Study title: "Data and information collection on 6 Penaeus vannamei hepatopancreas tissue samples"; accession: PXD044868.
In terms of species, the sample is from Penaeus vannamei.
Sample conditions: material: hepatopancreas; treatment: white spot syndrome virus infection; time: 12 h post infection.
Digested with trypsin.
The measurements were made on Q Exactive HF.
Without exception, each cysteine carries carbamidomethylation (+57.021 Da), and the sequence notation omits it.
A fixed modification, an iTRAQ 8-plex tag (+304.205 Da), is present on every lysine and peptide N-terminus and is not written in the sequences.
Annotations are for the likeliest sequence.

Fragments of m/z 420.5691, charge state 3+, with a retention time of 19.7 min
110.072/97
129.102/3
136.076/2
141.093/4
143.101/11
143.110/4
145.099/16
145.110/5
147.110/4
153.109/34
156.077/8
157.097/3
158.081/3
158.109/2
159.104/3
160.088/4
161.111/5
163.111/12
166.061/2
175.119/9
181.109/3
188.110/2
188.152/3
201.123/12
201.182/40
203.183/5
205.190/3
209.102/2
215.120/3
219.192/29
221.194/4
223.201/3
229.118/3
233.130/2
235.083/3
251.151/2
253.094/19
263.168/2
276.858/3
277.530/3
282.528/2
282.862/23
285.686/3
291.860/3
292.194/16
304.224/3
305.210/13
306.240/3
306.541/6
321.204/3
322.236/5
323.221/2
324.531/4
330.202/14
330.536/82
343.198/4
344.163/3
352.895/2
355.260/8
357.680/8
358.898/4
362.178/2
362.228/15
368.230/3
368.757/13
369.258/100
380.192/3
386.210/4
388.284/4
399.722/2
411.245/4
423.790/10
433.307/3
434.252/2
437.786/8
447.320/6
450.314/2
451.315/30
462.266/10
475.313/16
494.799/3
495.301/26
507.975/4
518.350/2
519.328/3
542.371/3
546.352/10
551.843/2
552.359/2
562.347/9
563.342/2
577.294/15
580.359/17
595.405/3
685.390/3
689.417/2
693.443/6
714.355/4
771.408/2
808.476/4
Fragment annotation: 110.072 [imm. H] | 175.119 [y1] | 305.210 [cleaved tag] | 357.680 [y6^2] | 362.228 [b1] | 399.722 [b5^2] | 447.320 [a2] | 462.266 [y4] | 475.313 [b2] | 518.350 [a3] | 546.352 [b3] | 577.294 [y5] | 714.355 [y6]
Peptide: GLAHDSSIR - 0.45 or something unlisted - 0.55